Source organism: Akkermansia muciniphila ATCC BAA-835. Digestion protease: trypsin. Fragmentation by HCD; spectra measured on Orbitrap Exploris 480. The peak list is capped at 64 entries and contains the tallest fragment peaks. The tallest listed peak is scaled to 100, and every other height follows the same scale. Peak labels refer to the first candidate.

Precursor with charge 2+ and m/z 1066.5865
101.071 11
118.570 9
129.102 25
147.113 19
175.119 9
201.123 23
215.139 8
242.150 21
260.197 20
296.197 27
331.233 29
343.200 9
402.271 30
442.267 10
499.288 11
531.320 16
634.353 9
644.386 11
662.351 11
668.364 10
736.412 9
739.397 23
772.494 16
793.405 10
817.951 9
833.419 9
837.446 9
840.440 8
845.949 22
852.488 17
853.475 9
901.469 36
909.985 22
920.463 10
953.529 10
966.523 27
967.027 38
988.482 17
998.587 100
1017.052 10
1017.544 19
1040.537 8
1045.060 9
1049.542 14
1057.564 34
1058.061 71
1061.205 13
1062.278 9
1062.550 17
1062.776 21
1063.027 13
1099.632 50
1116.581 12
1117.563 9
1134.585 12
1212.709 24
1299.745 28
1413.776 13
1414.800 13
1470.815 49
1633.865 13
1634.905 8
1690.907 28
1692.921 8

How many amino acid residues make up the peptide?
Number of residues: 20.

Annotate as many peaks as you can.
y1 147.113
y2 260.197
y3 331.233
y4 402.271
y5 531.320
y7 772.494
y9 998.587
y10 1099.632
y11 1212.709
y12 1299.745
y14 1470.815
y15 1633.865
y16 1690.907
y16++ 845.949
y17++ 909.985
y18++ 966.523
y19++ 1017.052
b2 201.123
b4 442.267
b5 499.288
b6 662.351
b8 833.419
b11 1134.585
b17++ 901.469
y1-H2O 129.102
y16-NH3++ 837.446
b3-H2O 296.197
b11-H2O 1116.581
b11-NH3 1117.563
a6 634.353
precursor-NH3++ 1058.061
internal-TL 215.139
internal-LQ 242.150
internal-TLQ 343.200
internal-PEKLEA 668.364
immonium Q 101.071
y18++ isotope 967.027
y19++ isotope 1017.544

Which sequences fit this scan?
#1 VTLQGYGNSLTPEKLEAALK (very strong, 99%)

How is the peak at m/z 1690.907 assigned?
The ion y16 accounts for m/z 1690.907: the last 16 residues (GYGNSLTPEKLEAALK), charge 1+.

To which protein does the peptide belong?
GreA/GreB family elongation factor (Amuc_0531, B2UNZ9), residues 105 to 124.

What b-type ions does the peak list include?
b2, b4, b5, b6, b8, b11 and b17.